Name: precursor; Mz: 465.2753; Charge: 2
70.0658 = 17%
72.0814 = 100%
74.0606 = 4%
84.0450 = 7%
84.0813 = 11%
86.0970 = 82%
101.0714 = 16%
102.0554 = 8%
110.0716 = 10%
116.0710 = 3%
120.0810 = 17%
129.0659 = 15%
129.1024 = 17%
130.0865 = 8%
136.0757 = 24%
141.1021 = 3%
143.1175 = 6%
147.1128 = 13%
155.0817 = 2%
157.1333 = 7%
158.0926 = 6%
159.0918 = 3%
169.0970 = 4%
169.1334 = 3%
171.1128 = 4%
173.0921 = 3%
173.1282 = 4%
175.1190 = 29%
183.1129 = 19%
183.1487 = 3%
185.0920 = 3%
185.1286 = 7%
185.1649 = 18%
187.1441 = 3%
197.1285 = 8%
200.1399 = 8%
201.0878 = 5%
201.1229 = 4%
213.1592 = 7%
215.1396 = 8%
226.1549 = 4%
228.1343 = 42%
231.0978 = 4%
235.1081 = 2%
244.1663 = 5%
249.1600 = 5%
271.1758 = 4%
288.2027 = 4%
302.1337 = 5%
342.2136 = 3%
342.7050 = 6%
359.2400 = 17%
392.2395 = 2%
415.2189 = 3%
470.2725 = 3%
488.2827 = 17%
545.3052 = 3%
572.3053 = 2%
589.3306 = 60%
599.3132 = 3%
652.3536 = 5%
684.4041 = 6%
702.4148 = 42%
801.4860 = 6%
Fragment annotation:
72.0814,immonium V
74.0606,immonium T
84.0450,immonium E-H2O
86.0970,immonium L/I
101.0714,a2
102.0554,immonium E
129.0659,b2
143.1175,internal AV-CO
157.1333,internal AL-CO
158.0926,y1-NH3
171.1128,internal AV
173.0921,internal EA-CO
175.1190,y1
185.1286,internal AL
185.1649,internal VL-CO
187.1441,internal LT-CO
197.1285,internal LT-H2O
200.1399,a3
201.0878,internal EA
213.1592,internal VL
215.1396,internal LT
228.1343,b3
231.0978,internal TE
271.1758,y2-NH3
288.2027,y2
302.1337,internal TEA
342.2136,y3-NH3
342.7050,y6-H2O 2+
359.2400,y3
392.2395,y7-H2O 2+
415.2189,internal LTEA
470.2725,y4-H2O
488.2827,y4
572.3053,y5-NH3
589.3306,y5
684.4041,y6-H2O
702.4148,y6
801.4860,y7
Best candidate: GAVLTEALR [firm]
Protein match: E3 UFM1-protein ligase 1 homolog (ufl-1, Q17750)
Protein positions: 365-373
Precursor neutral mass: 928.536 Da
Residues the ladder does not order: G1-A2

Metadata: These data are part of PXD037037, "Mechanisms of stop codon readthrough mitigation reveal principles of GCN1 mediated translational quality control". Species in the dataset: Caenorhabditis elegans and Homo sapiens. Digested with trypsin. The instrument in this experiment was Q Exactive HF; ions were fragmented by HCD.